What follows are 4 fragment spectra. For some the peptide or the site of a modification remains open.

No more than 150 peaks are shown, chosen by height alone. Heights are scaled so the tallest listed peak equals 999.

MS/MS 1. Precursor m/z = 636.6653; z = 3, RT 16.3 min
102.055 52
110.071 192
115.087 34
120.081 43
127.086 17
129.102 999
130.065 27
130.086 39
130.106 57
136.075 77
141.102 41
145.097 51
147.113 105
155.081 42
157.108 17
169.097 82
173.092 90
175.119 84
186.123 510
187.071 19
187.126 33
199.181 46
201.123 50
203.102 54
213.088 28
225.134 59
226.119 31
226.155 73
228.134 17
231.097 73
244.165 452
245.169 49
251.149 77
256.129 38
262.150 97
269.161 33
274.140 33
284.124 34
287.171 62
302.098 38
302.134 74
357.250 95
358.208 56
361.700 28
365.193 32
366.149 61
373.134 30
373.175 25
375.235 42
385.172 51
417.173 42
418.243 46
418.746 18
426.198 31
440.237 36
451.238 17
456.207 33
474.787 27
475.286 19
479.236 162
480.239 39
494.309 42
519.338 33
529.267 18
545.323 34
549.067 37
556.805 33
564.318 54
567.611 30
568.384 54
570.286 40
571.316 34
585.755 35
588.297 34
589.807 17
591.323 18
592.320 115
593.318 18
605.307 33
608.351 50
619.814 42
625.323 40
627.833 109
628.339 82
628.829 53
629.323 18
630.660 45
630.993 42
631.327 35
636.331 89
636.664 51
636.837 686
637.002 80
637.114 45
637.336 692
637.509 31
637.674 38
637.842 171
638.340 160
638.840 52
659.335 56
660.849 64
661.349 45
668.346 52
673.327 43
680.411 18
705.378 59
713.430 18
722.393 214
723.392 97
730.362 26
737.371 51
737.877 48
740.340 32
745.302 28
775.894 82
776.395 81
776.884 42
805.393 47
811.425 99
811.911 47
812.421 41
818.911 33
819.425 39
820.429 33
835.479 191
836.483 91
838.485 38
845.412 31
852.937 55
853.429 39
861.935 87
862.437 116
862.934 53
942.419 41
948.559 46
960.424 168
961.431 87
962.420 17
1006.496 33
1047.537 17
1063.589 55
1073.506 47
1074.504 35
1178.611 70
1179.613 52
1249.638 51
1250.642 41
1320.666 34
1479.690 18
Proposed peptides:
1. GKTATEAADDIINNHLPK (99%)
Backbone bonds with an ion: 15 of 17; Protein: Probable imidazolonepropionase (AMDHD1, Q96NU7)
Labelled peaks: E immonium at 102.055, H immonium at 110.071, y1-H2O+ at 129.102, y1-NH3+ at 130.086, y1-H2O+ isotope at 130.106, TA-CO internal at 145.097, y1+ at 147.113, TA-H2O internal at 155.081, b2-NH3+ at 169.097, TA internal at 173.092, b2+ at 186.123, AD internal at 187.071, b2+ isotope at 187.126, TE-CO internal at 203.102, TE-H2O internal at 213.088, y2-H2O+ at 226.155, IN internal at 228.134, TE internal at 231.097, y2+ at 244.165, y2+ isotope at 245.169, HL internal at 251.149, TAT-H2O internal at 256.129, b3-H2O+ at 269.161, TAT internal at 274.140, ATE-H2O internal at 284.124, b3+ at 287.171, ADD internal at 302.098, ATE internal at 302.134, y3+ at 357.250, b4+ at 358.208, y6++ at 361.700, NHL internal at 365.193, NNH internal at 366.149, AADD internal at 373.134, y7++ at 418.243, y7++ isotope at 418.746, y8++ at 474.787, y8++ isotope at 475.286, INNH internal at 479.236, INNH internal isotope at 480.239, y4+ at 494.309, b6-H2O+ at 570.286, b6+ at 588.297, y10++ at 589.807, y5-NH3+ at 591.323, y5+ at 608.351, y11++ at 625.323, precursor-H2O+++ at 630.660, precursor-H2O+++ isotope at 630.993, precursor-H2O+++ 2nd isotope at 631.327, precursor+++ at 636.664, precursor+++ isotope at 637.002, b7+ at 659.335, y12++ at 660.849, y12++ isotope at 661.349, y6+ at 722.393, y6+ isotope at 723.392, b8+ at 730.362, y14++ at 775.894, y14++ isotope at 776.395, y7+ at 835.479, y7+ isotope at 836.483, y16-H2O++ at 852.937, y16++ at 861.935, y16++ isotope at 862.437, y16++ 2nd isotope at 862.934, b10-H2O+ at 942.419, y8+ at 948.559, b10+ at 960.424, b10+ isotope at 961.431, y9+ at 1063.589, b11+ at 1073.506, b11+ isotope at 1074.504, y10+ at 1178.611, y10+ isotope at 1179.613, y11+ at 1249.638, y11+ isotope at 1250.642

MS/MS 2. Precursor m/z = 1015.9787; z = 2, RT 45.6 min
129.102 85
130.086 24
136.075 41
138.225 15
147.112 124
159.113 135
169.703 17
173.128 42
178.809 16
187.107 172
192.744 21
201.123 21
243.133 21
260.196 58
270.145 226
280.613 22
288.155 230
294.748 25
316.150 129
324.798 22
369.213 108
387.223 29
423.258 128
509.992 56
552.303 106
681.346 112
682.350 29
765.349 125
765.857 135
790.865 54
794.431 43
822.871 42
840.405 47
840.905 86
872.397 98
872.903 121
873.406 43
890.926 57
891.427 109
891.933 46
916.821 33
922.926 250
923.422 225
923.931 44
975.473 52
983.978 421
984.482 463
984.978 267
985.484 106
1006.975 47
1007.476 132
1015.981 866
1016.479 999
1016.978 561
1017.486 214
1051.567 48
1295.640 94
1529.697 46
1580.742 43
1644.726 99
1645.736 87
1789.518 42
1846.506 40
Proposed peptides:
1. SVTVDSM(ox)DEEKIEEYLK (99%)
Backbone bonds with an ion: 12 of 16; Protein: Transcription initiation factor IIE subunit beta (GTF2E2, P29084)
Labelled peaks: y1-H2O+ at 129.102, y1-NH3+ at 130.086, Y immonium at 136.075, y1+ at 147.112, a2+ at 159.113, VT-CO internal at 173.128, b2+ at 187.107, VT internal at 201.123, IE internal at 243.133, y2+ at 260.196, b3-H2O+ at 270.145, b3+ at 288.155, TVD internal at 316.150, b4-H2O+ at 369.213, b4+ at 387.223, y3+ at 423.258, y4+ at 552.303, y5+ at 681.346, y5+ isotope at 682.350, y12++ at 765.349, y12++ isotope at 765.857, y13-CH4SO++ at 790.865, y6+ at 794.431, y13++ at 822.871, y14-CH4SO++ at 840.405, y14-CH4SO++ isotope at 840.905, y14++ at 872.397, y14++ isotope at 872.903, y14++ 2nd isotope at 873.406, y15-CH4SO++ at 890.926, y15-CH4SO++ isotope at 891.427, y15-CH4SO++ 2nd isotope at 891.933, y15++ at 922.926, y15++ isotope at 923.422, y15++ 2nd isotope at 923.931, precursor-CH4SO++ at 983.978, precursor-CH4SO++ isotope at 984.482, precursor-CH4SO++ 2nd isotope at 984.978, precursor-CH4SO++ 3rd isotope at 985.484, precursor-H2O++ at 1006.975, precursor-NH3++ at 1007.476, precursor++ at 1015.981, precursor++ isotope at 1016.479, precursor++ 2nd isotope at 1016.978, precursor++ 3rd isotope at 1017.486, y8+ at 1051.567, y10+ at 1295.640, y12+ at 1529.697, y13+ at 1644.726, y13+ isotope at 1645.736

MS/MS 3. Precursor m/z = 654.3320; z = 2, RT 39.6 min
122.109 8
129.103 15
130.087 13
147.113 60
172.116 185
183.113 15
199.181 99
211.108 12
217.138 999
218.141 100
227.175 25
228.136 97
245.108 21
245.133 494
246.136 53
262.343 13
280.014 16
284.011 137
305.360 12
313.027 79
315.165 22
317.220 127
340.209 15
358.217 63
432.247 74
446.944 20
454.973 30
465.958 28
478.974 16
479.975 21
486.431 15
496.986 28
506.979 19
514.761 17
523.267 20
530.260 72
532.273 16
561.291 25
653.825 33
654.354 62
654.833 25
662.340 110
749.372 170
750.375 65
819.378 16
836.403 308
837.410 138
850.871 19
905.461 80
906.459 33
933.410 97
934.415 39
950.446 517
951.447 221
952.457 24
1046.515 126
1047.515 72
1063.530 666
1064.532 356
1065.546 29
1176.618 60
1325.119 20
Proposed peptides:
1. MILNSSTEDGIK (99%)
Backbone bonds with an ion: 10 of 11; Protein: Type-1 angiotensin II receptor (AGTR1, P30556)
Labelled peaks: y1-H2O+ at 129.103, y1-NH3+ at 130.087, y1+ at 147.113, IL-CO internal at 199.181, a2+ at 217.138, a2+ isotope at 218.141, IL internal at 227.175, LN internal at 228.136, b2+ at 245.133, b2+ isotope at 246.136, LNS internal at 315.165, y3+ at 317.220, b3-H2O+ at 340.209, b3+ at 358.217, y4+ at 432.247, y10-H2O++ at 523.267, y10++ at 532.273, y5+ at 561.291, y6+ at 662.340, y7+ at 749.372, y7+ isotope at 750.375, y8-NH3+ at 819.378, y8+ at 836.403, y8+ isotope at 837.410, y9+ at 950.446, y9+ isotope at 951.447, y9+ 2nd isotope at 952.457, y10-NH3+ at 1046.515, y10-NH3+ isotope at 1047.515, y10+ at 1063.530, y10+ isotope at 1064.532, y11+ at 1176.618

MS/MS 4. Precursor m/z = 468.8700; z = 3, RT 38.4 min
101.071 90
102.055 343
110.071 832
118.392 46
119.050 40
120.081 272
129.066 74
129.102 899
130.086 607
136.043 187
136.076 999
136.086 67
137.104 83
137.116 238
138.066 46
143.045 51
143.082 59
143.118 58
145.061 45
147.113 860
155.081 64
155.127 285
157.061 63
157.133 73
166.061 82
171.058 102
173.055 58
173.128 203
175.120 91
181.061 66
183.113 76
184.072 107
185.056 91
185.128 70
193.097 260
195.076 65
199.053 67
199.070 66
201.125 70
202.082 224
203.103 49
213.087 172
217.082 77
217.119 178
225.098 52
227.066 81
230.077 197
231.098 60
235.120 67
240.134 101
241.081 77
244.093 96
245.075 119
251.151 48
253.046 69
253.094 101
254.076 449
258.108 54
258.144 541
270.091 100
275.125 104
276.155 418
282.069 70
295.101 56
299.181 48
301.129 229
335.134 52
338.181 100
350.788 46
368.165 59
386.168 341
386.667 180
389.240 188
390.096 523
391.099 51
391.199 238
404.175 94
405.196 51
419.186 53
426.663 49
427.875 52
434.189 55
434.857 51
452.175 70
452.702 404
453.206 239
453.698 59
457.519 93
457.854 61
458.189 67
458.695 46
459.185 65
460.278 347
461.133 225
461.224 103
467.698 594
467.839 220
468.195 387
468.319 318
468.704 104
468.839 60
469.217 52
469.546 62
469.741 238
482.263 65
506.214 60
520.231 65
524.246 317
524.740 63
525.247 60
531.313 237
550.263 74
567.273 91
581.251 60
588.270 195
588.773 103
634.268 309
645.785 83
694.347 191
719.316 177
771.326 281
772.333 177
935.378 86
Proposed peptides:
1. NDGALYHNN(deam)EEK (80%)
2. NDGALYHN(deam)NEEK (20%)
The doubt is over which residue is modified.
Protein: SPRY domain-containing protein 7 (SPRYD7, Q5W111)
Labelled peaks (top candidate): E immonium at 102.055, H immonium at 110.071, y1-H2O+ at 129.102, y1-NH3+ at 130.086, Y immonium at 136.076, y1+ at 147.113, a2+ at 202.082, y3++ at 203.103, b2+ at 230.077, DGA internal at 244.093, y2-H2O+ at 258.144, y2+ at 276.155, y3+ at 405.196, b8-H2O++ at 434.189, y7-NH3++ at 459.185, y4+ at 520.231, y8++ at 524.246, y10++ at 588.270, y10++ isotope at 588.773, y5+ at 634.268, y11++ at 645.785, y6+ at 771.326, y6+ isotope at 772.333

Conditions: The biological source of the sample is Homo sapiens. The digesting enzyme was trypsin. Fragmentation by HCD.